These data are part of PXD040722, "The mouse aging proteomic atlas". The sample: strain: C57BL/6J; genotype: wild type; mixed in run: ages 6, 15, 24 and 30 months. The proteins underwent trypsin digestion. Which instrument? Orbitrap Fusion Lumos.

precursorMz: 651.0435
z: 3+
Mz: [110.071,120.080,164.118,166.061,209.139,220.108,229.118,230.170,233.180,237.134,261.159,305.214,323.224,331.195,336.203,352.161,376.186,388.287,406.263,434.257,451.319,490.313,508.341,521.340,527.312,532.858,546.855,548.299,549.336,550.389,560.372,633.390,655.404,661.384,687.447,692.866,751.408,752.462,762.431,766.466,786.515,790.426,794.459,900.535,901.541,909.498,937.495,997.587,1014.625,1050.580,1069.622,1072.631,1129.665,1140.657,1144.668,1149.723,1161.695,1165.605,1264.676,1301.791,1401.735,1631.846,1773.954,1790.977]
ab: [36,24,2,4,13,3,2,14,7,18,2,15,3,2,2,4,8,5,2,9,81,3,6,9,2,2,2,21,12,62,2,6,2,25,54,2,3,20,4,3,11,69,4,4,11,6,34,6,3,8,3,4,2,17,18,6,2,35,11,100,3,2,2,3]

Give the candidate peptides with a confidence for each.
* [TMTpro]-ENLEFIDVHVK[TMTpro], probability 99%

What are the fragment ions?
imm H = 110.071; imm F = 120.080; int(VH-28) = 209.139; int(ID) = 229.118; int(VH) = 237.134; int(FI) = 261.159; tag ion = 305.214; int(VHV) = 336.203; int(DVH) = 352.161; int(FID) = 376.186; a(1) = 406.263; b(1) = 434.257; y(1) = 451.319; b(2) = 548.299; y(2) = 550.389; a(3) = 633.390; b(3) = 661.384; y(3) = 687.447; a(4) = 762.431; y(4) = 786.515; b(4) = 790.426; y(5) = 901.541; a(5) = 909.498; b(5) = 937.495; y(6) = 1014.625; b(6) = 1050.580; y(7)-17 = 1144.668; y(7) = 1161.695; b(7) = 1165.605; b(8) = 1264.676; b(9) = 1401.735